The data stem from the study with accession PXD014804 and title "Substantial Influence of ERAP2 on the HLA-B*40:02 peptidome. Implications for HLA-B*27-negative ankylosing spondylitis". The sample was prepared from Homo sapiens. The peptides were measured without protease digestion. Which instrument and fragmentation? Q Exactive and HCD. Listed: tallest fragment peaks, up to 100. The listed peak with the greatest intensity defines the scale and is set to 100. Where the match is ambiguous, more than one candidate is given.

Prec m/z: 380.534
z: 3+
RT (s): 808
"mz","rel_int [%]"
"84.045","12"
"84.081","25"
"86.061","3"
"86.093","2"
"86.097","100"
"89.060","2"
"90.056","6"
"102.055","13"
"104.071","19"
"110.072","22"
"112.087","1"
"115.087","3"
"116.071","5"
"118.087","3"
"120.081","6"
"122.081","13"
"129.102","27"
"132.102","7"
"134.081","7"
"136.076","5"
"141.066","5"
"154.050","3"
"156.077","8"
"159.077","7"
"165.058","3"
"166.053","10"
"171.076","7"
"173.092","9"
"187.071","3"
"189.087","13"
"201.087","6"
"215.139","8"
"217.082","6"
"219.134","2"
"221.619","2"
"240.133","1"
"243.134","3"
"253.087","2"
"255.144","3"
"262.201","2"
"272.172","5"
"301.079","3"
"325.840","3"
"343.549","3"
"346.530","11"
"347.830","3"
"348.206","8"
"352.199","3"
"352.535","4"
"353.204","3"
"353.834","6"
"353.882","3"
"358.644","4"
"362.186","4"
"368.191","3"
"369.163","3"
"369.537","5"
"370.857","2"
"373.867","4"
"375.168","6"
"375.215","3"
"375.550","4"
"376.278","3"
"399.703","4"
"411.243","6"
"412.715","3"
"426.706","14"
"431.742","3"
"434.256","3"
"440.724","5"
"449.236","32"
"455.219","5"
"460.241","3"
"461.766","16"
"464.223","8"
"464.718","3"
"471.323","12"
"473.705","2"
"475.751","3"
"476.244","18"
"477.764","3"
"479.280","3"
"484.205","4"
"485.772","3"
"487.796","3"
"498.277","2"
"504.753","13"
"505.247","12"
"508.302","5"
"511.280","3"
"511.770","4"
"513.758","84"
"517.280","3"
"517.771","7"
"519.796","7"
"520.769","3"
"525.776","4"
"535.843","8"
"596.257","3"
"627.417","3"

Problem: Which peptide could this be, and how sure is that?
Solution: IENRESRHV, very strong, 98%

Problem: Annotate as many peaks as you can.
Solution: 118.087 (y1), 255.144 (y2), 411.243 (y3), 498.277 (y4), 449.236 (y7^2), 513.758 (y8^2), 243.134 (b2), 511.770 (b8^2), 440.724 (y7-NH3^2), 504.753 (y8-H2O^2), 505.247 (y8-NH3^2), 215.139 (a2), 84.045 (immonium E-H2O), 86.097 (immonium L/I), 102.055 (immonium E), 110.072 (immonium H), 112.087 (immonium R-NH3)

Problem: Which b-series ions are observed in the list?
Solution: b2 and b8.

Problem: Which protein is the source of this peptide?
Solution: E3 ubiquitin-protein ligase makorin-2 (MKRN2, Q9H000), residues 382 to 390.